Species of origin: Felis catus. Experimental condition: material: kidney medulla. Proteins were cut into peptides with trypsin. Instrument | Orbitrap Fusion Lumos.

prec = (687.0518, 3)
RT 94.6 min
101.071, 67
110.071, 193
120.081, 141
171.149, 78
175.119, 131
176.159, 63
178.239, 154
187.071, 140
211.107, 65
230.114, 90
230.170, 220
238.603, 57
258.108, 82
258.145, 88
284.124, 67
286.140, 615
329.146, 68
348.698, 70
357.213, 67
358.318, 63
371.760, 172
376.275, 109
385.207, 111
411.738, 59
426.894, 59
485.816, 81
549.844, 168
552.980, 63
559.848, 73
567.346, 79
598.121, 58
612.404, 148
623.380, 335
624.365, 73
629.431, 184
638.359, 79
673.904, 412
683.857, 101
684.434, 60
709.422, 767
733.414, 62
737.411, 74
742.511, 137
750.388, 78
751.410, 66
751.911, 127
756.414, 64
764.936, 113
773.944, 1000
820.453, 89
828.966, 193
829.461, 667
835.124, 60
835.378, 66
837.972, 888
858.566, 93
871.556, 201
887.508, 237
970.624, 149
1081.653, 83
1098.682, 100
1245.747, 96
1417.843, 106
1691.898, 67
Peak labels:
m/z 175.119: y1
m/z 629.431: y3
m/z 742.511: y4
m/z 371.760: y4^2
m/z 871.556: y5
m/z 970.624: y6
m/z 485.816: y6^2
m/z 1098.682: y7
m/z 549.844: y7^2
m/z 1245.747: y8
m/z 623.380: y8^2
m/z 673.904: y9^2
m/z 1417.843: y10
m/z 709.422: y10^2
m/z 773.944: y11^2
m/z 837.972: y12^2
m/z 887.508: y13^2
m/z 187.071: b2
m/z 286.140: b3
m/z 385.207: b4
m/z 612.404: y3-NH3
m/z 1081.653: y7-NH3
m/z 764.936: y11-H2O^2
m/z 828.966: y12-H2O^2
m/z 829.461: y12-NH3^2
m/z 258.145: a3
m/z 357.213: a4
m/z 230.114: internal QE-CO
m/z 258.108: internal QE
m/z 329.146: internal QEA
m/z 101.071: imm Q
m/z 120.081: imm F
m/z 230.170: cleaved tag
Peptide: ADVVQEATFQVELPK[TMT6plex]R (confidence 99%)
Elemental formula: C89[13C]4H152N23[15N]O28 | Calculated mass: 2058.1312 Da | Species: Felis catus | Measured neutral mass: 2058.134 Da